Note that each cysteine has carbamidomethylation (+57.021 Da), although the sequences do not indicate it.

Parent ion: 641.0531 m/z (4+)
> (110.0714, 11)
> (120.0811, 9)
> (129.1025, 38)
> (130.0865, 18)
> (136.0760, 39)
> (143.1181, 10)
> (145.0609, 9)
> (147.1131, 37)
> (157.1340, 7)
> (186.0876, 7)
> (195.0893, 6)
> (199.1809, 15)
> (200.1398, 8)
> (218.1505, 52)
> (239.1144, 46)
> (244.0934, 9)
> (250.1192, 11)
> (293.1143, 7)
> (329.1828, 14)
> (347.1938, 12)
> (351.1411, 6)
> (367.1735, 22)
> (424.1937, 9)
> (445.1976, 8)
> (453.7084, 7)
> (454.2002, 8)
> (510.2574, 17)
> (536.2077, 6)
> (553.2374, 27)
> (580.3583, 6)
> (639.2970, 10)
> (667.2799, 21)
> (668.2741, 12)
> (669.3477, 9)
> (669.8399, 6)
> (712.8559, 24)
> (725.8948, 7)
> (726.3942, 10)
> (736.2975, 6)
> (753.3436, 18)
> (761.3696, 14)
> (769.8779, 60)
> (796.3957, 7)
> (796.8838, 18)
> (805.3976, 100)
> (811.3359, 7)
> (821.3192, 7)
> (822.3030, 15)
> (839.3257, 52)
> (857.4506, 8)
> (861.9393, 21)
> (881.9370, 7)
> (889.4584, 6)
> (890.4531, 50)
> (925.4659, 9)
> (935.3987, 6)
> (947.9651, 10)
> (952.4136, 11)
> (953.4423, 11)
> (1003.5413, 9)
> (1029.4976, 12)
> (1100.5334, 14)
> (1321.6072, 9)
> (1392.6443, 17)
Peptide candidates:
1) THQGENN[Deamidated]GLANSIRDSLNEYEAK (98%)
Precursor error: +1.7 ppm
Intensity explained: 77%
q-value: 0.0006
Protein match: Laminin subunit alpha-3 (LAMA3, Q16787)
Protein positions: 2012-2034
Stretches of unproven order: T1-H2, S12-L17
Identified fragments:
> (110.0714, 11) imm(H)
> (120.0811, 9) unassigned
> (129.1025, 38) y1-H2O+
> (130.0865, 18) y1-NH3+
> (136.0760, 39) imm(Y)
> (143.1181, 10) unassigned
> (145.0609, 9) unassigned
> (147.1131, 37) y1+
> (157.1340, 7) unassigned
> (186.0876, 7) internal QG
> (195.0893, 6) unassigned
> (199.1809, 15) unassigned
> (200.1398, 8) y2-H2O+
> (218.1505, 52) y2+
> (239.1144, 46) b2+
> (244.0934, 9) internal EN
> (250.1192, 11) unassigned
> (293.1143, 7) internal EY
> (329.1828, 14) y3-H2O+
> (347.1938, 12) y3+
> (351.1411, 6) unassigned
> (367.1735, 22) b3+
> (424.1937, 9) b4+
> (445.1976, 8) unassigned
> (453.7084, 7) unassigned
> (454.2002, 8) unassigned
> (510.2574, 17) y4+
> (536.2077, 6) b5-NH3+
> (553.2374, 27) b5+
> (580.3583, 6) unassigned
> (639.2970, 10) y5+
> (667.2799, 21) b6+
> (668.2741, 12) unassigned
> (669.3477, 9) unassigned
> (669.8399, 6) unassigned
> (712.8559, 24) y12++
> (725.8948, 7) unassigned
> (726.3942, 10) unassigned
> (736.2975, 6) unassigned
> (753.3436, 18) y6+
> (761.3696, 14) y13-NH3++
> (769.8779, 60) y13++
> (796.3957, 7) y14-H2O++
> (796.8838, 18) y14-NH3++
> (805.3976, 100) y14++
> (811.3359, 7) a8+
> (821.3192, 7) b8-H2O+
> (822.3030, 15) b8-NH3+
> (839.3257, 52) b8+
> (857.4506, 8) unassigned
> (861.9393, 21) y15++
> (881.9370, 7) y16-NH3++
> (889.4584, 6) unassigned
> (890.4531, 50) y16++
> (925.4659, 9) unassigned
> (935.3987, 6) unassigned
> (947.9651, 10) y17++
> (952.4136, 11) b9+
> (953.4423, 11) unassigned
> (1003.5413, 9) unassigned
> (1029.4976, 12) unassigned
> (1100.5334, 14) unassigned
> (1321.6072, 9) unassigned
> (1392.6443, 17) unassigned

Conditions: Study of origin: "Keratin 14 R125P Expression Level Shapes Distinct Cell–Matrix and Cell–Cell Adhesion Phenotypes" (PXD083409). The biological source of the sample is Homo sapiens. Digestion protease: trypsin. Spectra were acquired on Q Exactive HF.